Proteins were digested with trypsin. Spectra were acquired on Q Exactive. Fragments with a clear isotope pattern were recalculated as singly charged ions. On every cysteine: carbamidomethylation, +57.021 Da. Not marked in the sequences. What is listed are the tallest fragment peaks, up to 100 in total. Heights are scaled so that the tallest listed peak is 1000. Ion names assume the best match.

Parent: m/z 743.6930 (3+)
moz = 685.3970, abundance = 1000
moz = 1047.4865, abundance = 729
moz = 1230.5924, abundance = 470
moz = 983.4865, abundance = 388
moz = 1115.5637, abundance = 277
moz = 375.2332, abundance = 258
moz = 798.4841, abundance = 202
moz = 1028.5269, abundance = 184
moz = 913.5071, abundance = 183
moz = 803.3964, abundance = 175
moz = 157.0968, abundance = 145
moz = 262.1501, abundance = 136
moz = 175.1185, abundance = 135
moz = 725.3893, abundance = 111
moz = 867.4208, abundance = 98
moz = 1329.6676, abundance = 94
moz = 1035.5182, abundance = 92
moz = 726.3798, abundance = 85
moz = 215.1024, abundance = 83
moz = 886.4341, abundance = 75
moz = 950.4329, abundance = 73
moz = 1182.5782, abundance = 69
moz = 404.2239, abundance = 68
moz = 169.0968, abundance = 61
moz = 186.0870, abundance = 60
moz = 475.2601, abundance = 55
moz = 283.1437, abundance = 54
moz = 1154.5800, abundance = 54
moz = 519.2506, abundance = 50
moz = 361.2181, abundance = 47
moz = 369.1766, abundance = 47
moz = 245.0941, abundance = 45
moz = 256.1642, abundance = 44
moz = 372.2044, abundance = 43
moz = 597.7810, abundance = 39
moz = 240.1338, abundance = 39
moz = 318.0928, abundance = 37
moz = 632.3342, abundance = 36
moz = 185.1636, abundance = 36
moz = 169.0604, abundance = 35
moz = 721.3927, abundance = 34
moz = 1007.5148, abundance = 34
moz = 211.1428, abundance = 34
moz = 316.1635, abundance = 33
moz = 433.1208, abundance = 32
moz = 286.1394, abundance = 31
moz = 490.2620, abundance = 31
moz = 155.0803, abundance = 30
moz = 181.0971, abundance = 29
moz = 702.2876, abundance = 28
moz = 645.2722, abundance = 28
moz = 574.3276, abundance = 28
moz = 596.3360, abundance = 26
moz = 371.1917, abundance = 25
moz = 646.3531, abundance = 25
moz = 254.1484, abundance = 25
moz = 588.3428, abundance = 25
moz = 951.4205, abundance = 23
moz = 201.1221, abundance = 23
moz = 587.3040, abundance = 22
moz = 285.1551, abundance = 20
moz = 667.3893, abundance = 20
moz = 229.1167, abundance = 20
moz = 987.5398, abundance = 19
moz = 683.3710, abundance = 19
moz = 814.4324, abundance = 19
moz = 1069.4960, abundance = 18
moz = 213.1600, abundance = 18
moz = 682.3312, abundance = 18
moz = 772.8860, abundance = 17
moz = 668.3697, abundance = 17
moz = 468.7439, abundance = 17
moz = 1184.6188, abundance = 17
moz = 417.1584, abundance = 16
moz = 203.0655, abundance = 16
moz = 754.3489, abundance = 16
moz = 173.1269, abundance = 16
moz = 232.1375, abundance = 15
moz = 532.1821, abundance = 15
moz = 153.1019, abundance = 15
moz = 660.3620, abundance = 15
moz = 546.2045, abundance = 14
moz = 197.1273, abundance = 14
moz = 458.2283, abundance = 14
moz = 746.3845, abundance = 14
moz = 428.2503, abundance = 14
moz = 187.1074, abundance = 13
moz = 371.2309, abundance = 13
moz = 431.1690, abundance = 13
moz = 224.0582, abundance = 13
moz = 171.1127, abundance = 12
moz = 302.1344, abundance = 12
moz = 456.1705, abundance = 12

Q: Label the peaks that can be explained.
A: y9 = 1047.4865, y9-CH4SO = 983.4865, y7 = 803.3964, y1 = 175.1185, b7 = 867.4208, b9 = 1035.5182, y16-H2O²⁺ = 886.4341, y8 = 950.4329, b10 = 1182.5782, y3 = 404.2239, a2 = 283.1437, a10 = 1154.5800, y4 = 519.2506, y10²⁺ = 597.7810, y5 = 632.3342, a9 = 1007.5148, internal PAF = 316.1635, internal GNI = 285.1551, internal KEGL = 428.2503

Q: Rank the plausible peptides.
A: FYEKEGLPAFPM(ox)GNIDQTR
How sure: 99%

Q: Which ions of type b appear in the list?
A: b7, b9 and b10.